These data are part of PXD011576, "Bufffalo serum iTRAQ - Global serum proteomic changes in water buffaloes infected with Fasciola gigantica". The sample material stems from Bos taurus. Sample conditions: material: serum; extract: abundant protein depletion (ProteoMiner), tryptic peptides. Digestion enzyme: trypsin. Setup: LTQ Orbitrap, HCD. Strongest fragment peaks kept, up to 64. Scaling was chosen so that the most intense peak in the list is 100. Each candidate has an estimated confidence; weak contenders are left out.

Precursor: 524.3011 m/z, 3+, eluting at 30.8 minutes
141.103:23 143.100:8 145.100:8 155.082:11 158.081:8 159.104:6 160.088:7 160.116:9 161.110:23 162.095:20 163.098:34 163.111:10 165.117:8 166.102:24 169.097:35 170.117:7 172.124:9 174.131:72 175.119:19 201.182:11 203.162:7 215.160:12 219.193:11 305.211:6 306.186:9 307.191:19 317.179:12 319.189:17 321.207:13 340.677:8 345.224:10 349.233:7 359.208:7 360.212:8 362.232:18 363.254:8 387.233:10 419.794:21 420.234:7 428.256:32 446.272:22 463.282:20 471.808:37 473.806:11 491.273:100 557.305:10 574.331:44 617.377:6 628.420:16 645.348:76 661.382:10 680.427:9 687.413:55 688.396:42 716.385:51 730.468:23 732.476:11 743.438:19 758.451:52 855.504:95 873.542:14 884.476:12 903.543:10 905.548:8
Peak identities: 175.119 y_1 +R, 345.224 y_3 +GI, 446.272 y_4 +T, 574.331 y_5 +Q, 687.413 y_6 +I, 758.451 y_7 +A, 855.504 y_8 +P, 428.256 y_8^2+, 362.232 b_1 +(itraq8)-G, 491.273 b_2 +E, 645.348 b_4 +PG, 716.385 b_5 +A, 884.476 b_7 +PA, 557.305 y_5-NH3, 463.282 a_2, 688.396 a_5, 141.103 int AP-CO, 155.082 int PG, 169.097 int AP, 305.211 intact tag
Sequences that fit:
1. (itraq8)-GEPGAPAIQTGIR | 0.99
Modifications: an iTRAQ 8-plex tag on the N-terminus
Formula: C61[13C]7H115N20[15N]O21
Precursor mass error: +2.1 ppm
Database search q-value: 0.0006
Taxon: Bos taurus
Precursor neutral mass: 1569.881 Da
Stretches of unproven order: P3-G4, G11-I12